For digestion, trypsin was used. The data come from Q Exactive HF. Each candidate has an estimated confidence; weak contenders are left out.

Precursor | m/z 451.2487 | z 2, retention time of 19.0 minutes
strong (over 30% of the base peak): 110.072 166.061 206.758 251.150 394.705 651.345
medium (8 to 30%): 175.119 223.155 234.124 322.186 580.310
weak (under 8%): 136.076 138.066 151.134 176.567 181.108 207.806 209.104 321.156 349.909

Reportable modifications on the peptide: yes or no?
No modification to report.

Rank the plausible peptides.
IHAELYR
Match confidence: 98%

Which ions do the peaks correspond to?
110.07 is imm(H) | 136.08 is imm(Y) | 175.12 is y(1) | 181.11 is int HA-CO | 209.10 is int HA | 223.16 is a(2) | 251.15 is b(2) | 321.16 is y(2)-NH3 | 322.19 is b(3) | 394.71 is y(6) 2+ | 580.31 is y(4) | 651.35 is y(5)

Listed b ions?
b2 and b3.

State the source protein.
Rubrerythrin (PF1283, E7FHI1), residues 116 to 122.

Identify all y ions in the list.
y1, y4, y5 and y6.

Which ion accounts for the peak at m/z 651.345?
Peak at m/z 651.345, assigned y(5): the last 5 residues (AELYR), charge 1+.